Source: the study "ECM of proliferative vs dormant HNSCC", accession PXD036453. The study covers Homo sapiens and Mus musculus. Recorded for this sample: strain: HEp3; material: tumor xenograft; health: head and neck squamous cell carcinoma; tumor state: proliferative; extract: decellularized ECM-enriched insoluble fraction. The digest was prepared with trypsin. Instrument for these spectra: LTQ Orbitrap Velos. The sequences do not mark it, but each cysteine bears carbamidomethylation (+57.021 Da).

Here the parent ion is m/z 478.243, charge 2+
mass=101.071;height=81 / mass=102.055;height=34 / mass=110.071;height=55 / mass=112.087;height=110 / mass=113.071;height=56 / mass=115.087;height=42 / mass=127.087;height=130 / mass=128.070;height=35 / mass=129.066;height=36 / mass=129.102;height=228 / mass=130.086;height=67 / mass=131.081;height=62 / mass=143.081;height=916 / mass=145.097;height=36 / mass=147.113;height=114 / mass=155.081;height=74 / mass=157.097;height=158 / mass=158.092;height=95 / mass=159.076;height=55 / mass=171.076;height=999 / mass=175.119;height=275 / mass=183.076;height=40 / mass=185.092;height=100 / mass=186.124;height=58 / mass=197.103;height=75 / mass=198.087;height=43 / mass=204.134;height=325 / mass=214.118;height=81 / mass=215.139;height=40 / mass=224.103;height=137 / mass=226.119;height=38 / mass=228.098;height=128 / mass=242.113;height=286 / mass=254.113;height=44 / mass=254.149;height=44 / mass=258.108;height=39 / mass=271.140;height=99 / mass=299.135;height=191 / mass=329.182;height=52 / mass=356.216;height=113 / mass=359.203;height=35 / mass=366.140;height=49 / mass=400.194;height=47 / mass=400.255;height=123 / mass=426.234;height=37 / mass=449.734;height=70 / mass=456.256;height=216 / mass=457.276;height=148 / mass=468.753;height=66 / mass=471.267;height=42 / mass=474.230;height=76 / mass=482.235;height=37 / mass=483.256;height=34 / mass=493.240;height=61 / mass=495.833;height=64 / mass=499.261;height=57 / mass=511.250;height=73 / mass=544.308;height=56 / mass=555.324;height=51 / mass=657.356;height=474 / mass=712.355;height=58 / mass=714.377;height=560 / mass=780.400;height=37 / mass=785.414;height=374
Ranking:
1. GP[Oxidation]AGP[Oxidation]SGPVGK, very likely, 90%
PTMs: oxidation on P2 and oxidation on P5
Formula: C40H66N12O15
Explained intensity: 72%
Cleavages seen: 9 of 10
Protein's organism: Mus musculus
Order not shown by the fragments: P8-V9
Peak annotations: 101.07 [internal-AG-CO] | 127.09 [internal-GP-CO] | 129.07 [internal-AG] | 129.10 [y1-H2O] | 130.09 [y1-NH3] | 143.08 [a2] | 147.11 [y1] | 155.08 [internal-GP] | 157.10 [internal-VG] | 171.08 [b2] | 185.09 [internal-P[Oxidation]A] | 186.12 [y2-H2O] | 204.13 [y2] | 214.12 [a3] | 224.10 [b3-H2O] | 242.11 [b3] | 254.15 [internal-GPV] | 258.11 [internal-GP[Oxidation]S] | 271.14 [a4] | 299.14 [b4] | 329.18 [y7++] | 400.26 [y4] | 449.73 [y10++] | 457.28 [y5] | 511.25 [internal-P[Oxidation]SGPVG] | 544.31 [y6] | 657.36 [y7] | 714.38 [y8] | 785.41 [y9]